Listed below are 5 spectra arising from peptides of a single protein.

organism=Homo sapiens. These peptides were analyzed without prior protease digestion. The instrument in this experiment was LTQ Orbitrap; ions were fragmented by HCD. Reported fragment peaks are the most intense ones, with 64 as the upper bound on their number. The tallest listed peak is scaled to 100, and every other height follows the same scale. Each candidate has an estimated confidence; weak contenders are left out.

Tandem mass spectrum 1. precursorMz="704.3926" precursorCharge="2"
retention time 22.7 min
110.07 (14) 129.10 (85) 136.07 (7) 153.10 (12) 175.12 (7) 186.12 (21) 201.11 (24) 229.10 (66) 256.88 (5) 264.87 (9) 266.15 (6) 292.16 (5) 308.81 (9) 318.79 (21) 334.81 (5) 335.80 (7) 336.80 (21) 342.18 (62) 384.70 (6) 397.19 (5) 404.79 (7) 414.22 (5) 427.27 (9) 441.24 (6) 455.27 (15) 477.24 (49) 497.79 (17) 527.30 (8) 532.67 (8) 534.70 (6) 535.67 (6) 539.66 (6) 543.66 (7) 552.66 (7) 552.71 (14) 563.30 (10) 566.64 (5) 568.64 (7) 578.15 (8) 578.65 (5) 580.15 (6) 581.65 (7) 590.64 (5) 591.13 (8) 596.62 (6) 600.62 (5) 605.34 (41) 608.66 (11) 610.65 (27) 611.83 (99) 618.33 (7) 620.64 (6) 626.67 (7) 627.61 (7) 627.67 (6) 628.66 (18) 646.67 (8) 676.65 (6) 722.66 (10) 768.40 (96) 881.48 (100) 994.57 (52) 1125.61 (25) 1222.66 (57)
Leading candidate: GKPMIIYKGGTSR
Match confidence: 99%
Matched peaks:
m/z 175.12: y1 +R
m/z 477.24: y5
m/z 605.34: y6 +K
m/z 768.40: y7 +Y
m/z 384.70: y7++
m/z 881.48: y8 +I
m/z 441.24: y8++
m/z 994.57: y9 +I
m/z 497.79: y9++
m/z 1125.61: y10 +M
m/z 563.30: y10++
m/z 1222.66: y11 +P
m/z 611.83: y11++
m/z 186.12: b2 +GK
m/z 414.22: b4 +PM
m/z 527.30: b5 +I
m/z 266.15: b3-NH3
m/z 397.19: b4-NH3
m/z 201.11: internal-PM-CO
m/z 229.10: internal-PM
m/z 292.16: internal-YK
m/z 342.18: internal-PMI
m/z 455.27: internal-PMII
m/z 618.33: internal-PMIIY
m/z 136.07: imm. Y

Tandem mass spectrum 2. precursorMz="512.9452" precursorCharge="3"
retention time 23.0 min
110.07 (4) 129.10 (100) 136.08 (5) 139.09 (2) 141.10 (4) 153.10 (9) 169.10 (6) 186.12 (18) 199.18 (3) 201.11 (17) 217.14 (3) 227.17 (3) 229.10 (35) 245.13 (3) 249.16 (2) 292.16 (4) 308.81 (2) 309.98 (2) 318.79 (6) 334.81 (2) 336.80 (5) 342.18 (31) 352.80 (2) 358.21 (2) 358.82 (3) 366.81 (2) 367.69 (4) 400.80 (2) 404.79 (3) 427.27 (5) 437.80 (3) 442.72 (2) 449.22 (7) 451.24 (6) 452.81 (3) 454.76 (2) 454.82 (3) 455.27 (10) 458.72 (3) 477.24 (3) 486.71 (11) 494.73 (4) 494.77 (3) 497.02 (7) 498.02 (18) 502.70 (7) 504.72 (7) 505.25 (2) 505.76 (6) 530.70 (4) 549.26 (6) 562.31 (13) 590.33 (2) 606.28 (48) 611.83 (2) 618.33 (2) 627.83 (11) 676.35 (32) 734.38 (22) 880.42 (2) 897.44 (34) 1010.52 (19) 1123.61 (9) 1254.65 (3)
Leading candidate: GKPMIIYKGGTSRE
Match confidence: 99%
Matched peaks:
m/z 549.26: y5
m/z 606.28: y6 +G
m/z 734.38: y7 +K
m/z 367.69: y7++
m/z 897.44: y8 +Y
m/z 449.22: y8++
m/z 1010.52: y9 +I
m/z 505.76: y9++
m/z 1123.61: y10 +I
m/z 562.31: y10++
m/z 1254.65: y11 +M
m/z 627.83: y11++
m/z 676.35: y12++ +P
m/z 451.24: y12+++
m/z 186.12: b2 +GK
m/z 880.42: y8-NH3
m/z 169.10: b2-NH3
m/z 199.18: internal-II-CO
m/z 201.11: internal-PM-CO
m/z 217.14: internal-MI-CO
m/z 227.17: internal-II
m/z 229.10: internal-PM
m/z 245.13: internal-MI
m/z 292.16: internal-YK
m/z 342.18: internal-PMI
m/z 358.21: internal-MII
m/z 455.27: internal-PMII
m/z 618.33: internal-PMIIY
m/z 136.08: imm. Y

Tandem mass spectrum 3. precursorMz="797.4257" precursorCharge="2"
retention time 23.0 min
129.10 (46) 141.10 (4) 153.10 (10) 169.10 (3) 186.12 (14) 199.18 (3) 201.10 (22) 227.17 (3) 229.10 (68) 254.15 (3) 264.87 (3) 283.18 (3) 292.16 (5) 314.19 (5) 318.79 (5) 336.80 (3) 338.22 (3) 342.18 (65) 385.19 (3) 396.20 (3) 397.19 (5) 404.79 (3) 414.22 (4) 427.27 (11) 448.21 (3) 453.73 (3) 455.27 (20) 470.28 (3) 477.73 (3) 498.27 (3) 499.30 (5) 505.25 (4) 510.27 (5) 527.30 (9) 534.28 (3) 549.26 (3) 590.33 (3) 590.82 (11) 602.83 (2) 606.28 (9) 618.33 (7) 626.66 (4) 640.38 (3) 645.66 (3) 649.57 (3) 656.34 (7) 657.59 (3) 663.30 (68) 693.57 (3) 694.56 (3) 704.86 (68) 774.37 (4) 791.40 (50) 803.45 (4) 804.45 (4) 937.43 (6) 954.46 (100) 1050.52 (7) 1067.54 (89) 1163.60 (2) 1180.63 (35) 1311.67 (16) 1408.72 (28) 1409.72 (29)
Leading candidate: GKPMIIYKGGTSREG
Match confidence: 99%
Matched peaks:
m/z 448.21: y4
m/z 549.26: y5 +T
m/z 606.28: y6 +G
m/z 663.30: y7 +G
m/z 791.40: y8 +K
m/z 396.20: y8++
m/z 954.46: y9 +Y
m/z 477.73: y9++
m/z 1067.54: y10 +I
m/z 534.28: y10++
m/z 1180.63: y11 +I
m/z 590.82: y11++
m/z 1311.67: y12 +M
m/z 656.34: y12++
m/z 1408.72: y13 +P
m/z 704.86: y13++
m/z 186.12: b2 +GK
m/z 283.18: b3 +P
m/z 414.22: b4 +M
m/z 527.30: b5 +I
m/z 640.38: b6 +I
m/z 803.45: b7 +Y
m/z 774.37: y8-NH3
m/z 937.43: y9-NH3
m/z 1050.52: y10-NH3
m/z 1163.60: y11-NH3
m/z 169.10: b2-NH3
m/z 397.19: b4-NH3
m/z 510.27: b5-NH3
m/z 499.30: a5
m/z 199.18: internal-II-CO
m/z 201.10: internal-PM-CO
m/z 227.17: internal-II
m/z 229.10: internal-PM
m/z 292.16: internal-YK
m/z 342.18: internal-PMI
m/z 455.27: internal-PMII
m/z 470.28: internal-KPMI
m/z 618.33: internal-PMIIY
m/z 1409.72: y13 iso1

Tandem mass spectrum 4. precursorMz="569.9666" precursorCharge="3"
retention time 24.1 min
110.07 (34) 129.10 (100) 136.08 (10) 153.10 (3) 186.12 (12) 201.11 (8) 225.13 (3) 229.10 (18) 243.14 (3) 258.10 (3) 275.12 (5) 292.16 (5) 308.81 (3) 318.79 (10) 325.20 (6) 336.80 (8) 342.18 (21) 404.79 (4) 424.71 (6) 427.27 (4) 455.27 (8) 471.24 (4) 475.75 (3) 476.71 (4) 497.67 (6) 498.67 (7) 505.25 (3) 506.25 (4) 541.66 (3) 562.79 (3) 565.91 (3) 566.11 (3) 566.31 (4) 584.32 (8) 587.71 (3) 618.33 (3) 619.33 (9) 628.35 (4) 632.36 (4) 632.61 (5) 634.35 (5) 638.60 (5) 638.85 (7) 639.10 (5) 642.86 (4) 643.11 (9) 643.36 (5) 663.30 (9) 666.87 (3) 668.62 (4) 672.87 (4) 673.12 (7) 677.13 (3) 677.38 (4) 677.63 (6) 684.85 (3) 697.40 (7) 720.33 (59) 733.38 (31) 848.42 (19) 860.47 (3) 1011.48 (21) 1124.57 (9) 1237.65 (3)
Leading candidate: GGKPMIIYKGGTSREGG
Match confidence: 99%
Matched peaks:
m/z 663.30: y7
m/z 720.33: y8 +G
m/z 848.42: y9 +K
m/z 424.71: y9++
m/z 1011.48: y10 +Y
m/z 506.25: y10++
m/z 1124.57: y11 +I
m/z 562.79: y11++
m/z 1237.65: y12 +I
m/z 619.33: y12++
m/z 684.85: y13++ +M
m/z 733.38: y14++ +P
m/z 243.14: b3 +GGK
m/z 471.24: b5 +PM
m/z 584.32: b6 +I
m/z 697.40: b7 +I
m/z 860.47: b8 +Y
m/z 225.13: b3-H2O
m/z 566.31: b6-H2O
m/z 342.18: internal-PMI
m/z 455.27: internal-PMII
m/z 618.33: internal-PMIIY
m/z 136.08: imm. Y

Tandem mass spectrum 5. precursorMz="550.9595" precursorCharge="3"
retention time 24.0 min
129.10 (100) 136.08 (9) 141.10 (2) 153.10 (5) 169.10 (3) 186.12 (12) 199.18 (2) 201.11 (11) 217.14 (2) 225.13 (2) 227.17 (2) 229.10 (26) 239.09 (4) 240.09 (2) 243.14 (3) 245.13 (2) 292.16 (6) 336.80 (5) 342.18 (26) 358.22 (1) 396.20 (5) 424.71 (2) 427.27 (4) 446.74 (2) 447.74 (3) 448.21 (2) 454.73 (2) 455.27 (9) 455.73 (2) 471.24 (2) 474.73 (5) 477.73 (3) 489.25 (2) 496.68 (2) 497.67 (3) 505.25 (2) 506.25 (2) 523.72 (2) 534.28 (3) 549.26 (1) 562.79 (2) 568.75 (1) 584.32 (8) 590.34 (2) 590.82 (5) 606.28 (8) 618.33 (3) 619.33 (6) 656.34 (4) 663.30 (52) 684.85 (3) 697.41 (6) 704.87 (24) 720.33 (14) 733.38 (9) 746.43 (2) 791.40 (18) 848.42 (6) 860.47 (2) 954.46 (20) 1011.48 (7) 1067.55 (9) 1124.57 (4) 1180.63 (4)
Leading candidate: GGKPMIIYKGGTSREG
Match confidence: 85%
Not ruled out: GKGPMIIYKGGTSREG 15%
Matched peaks, assuming the first:
m/z 448.21: y4
m/z 549.26: y5 +T
m/z 606.28: y6 +G
m/z 663.30: y7 +G
m/z 791.40: y8 +K
m/z 396.20: y8++
m/z 954.46: y9 +Y
m/z 477.73: y9++
m/z 1067.55: y10 +I
m/z 534.28: y10++
m/z 1180.63: y11 +I
m/z 590.82: y11++
m/z 656.34: y12++ +M
m/z 704.87: y13++ +P
m/z 243.14: b3 +GGK
m/z 471.24: b5 +PM
m/z 584.32: b6 +I
m/z 697.41: b7 +I
m/z 860.47: b8 +Y
m/z 225.13: b3-H2O
m/z 342.18: internal-PMI
m/z 358.22: internal-MII
m/z 455.27: internal-PMII
m/z 618.33: internal-PMIIY
m/z 746.43: internal-PMIIYK
m/z 136.08: imm. Y

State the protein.
Gelsolin (GSN, P06396).

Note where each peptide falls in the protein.
GGKPMIIYKGGTSREG (540-555), GGKPMIIYKGGTSREGG (540-556), GKPMIIYKGGTSR (541-553), GKPMIIYKGGTSRE (541-554), GKPMIIYKGGTSREG (541-555).

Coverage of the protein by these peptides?
Together they cover 17 out of 782 residues (2%).